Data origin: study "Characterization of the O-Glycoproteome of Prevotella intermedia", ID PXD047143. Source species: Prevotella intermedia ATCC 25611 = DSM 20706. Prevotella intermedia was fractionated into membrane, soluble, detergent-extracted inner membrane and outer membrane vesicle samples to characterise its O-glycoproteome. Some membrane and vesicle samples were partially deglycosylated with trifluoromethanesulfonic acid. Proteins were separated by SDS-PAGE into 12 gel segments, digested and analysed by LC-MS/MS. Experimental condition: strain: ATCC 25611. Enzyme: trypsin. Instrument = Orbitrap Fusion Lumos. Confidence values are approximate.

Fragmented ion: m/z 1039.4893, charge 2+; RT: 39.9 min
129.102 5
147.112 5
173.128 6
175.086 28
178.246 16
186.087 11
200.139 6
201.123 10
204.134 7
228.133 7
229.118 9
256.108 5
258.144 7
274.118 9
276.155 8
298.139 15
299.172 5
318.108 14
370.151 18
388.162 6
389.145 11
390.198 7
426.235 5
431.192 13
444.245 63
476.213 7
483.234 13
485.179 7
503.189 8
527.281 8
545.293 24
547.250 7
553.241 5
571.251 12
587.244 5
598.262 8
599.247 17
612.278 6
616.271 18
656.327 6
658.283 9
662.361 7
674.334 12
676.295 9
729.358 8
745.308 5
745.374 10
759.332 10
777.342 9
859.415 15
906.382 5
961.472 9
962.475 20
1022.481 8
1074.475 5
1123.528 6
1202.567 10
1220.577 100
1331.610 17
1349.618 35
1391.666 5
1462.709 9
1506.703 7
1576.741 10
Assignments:
ion	m/z
y(1)	147.112
y(2)	276.155
y(4)	444.245
y(5)	545.293
y(6)	674.334
y(7)	745.374
y(8)	859.415
y(9)	1022.481
y(10)	1123.528
y(11)	1220.577
y(12)	1349.618
y(13)	1462.709
y(14)	1576.741
b(2)	229.118
b(3)	431.192
b(5)	616.271
b(6)	729.358
y(1)-H2O	129.102
y(2)-H2O	258.144
y(4)-H2O	426.235
y(5)-H2O	527.281
y(6)-H2O	656.327
y(11)-H2O	1202.567
y(12)-H2O	1331.610
b(5)-H2O	598.262
b(5)-NH3	599.247
a(2)	201.123
AN internal	186.087
NI-CO internal	200.139
NI internal	228.133
W(ox)A internal	274.118
PAE internal	298.139
ANI internal	299.172
DW(ox) internal	318.108
W(ox)AN internal	388.162
DW(ox)A internal	389.145
PTYN internal	476.213
DW(ox)AN internal	503.189
PTYNA internal	547.250
PTYNAE internal	676.295
Candidate peptides:
1. IDW(ox)ANIEPTYNAETPAEK 0.90
Modified residues: oxidation on W3 | Formula: C92H136N22O33 | Calculated mass: 2076.9640 Da | Precursor error: +0.0 ppm | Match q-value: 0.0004 | Observed mass: 2076.964 Da | Order not fixed by the main ion series: I1-D2, P15-A16